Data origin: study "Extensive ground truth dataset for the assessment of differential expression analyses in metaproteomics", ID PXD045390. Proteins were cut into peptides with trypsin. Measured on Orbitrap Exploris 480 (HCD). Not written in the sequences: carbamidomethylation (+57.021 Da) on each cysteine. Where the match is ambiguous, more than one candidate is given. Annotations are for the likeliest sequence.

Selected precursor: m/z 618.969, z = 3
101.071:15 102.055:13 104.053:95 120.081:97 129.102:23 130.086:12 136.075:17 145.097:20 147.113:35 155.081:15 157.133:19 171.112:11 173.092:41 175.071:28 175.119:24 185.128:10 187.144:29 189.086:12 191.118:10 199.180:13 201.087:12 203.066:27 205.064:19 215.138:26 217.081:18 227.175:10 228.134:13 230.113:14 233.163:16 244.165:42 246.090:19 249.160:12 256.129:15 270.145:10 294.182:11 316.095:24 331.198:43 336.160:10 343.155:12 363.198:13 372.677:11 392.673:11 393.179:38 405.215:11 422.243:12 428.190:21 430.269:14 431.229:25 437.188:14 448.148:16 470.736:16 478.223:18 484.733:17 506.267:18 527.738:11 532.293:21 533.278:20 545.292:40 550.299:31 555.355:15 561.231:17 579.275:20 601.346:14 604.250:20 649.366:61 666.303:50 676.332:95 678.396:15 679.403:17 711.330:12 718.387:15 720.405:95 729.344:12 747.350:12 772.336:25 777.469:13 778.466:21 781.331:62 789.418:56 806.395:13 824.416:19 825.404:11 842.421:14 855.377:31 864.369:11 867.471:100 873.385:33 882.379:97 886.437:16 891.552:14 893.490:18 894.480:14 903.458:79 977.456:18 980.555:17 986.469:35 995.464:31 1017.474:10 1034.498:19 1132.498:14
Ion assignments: 175.119 y1, 363.198 y3, 478.223 y4, 579.275 y5, 666.303 y6, 781.331 y7, 882.379 y8, 995.464 y9, 173.092 b2, 747.350 b8, 864.369 y8-H2O, 977.456 y9-H2O, 155.081 b2-H2O, 256.129 b3-H2O, 729.344 b8-H2O, 842.421 b9-H2O, 145.097 a2
Proposed sequence: ATTSVADTLLTDSTDTSR 99%
Matched intensity: 19% | Bond coverage: 10 of 17
Probably mixed in: ANM(+15.99)RDPATLFAVQQFK [z=3] - 147.113 y1, 294.182 y2, 550.299 y4, 604.250 b5, 649.366 y5, 720.405 y6, 772.336 b7, 867.471 y7, 873.385 b8, 980.555 y8, 986.469 b9